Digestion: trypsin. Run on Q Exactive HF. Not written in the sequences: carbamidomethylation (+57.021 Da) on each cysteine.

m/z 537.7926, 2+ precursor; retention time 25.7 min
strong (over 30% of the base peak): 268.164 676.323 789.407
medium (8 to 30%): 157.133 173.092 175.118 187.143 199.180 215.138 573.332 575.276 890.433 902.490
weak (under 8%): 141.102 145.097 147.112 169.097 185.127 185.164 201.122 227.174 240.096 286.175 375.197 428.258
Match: ATILTAEAER
Posterior probability: 99%
PTMs: none
Molecular formula: C45H79N13O17
Intensity explained: 83%
Bond coverage: 6 of 9
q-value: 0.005
Order not fixed by the main ion series: A1-T2, A6-E7, A8-E9
Ion assignments:
  145.097 a2
  173.092 b2
  175.118 y1
  187.143 int(TI-28)
  199.180 int(IL-28)
  215.138 int(TI)
  227.174 int(IL)
  268.164 b3-18
  286.175 b3
  375.197 y3
  575.276 y5
  676.323 y6
  789.407 y7
  902.490 y8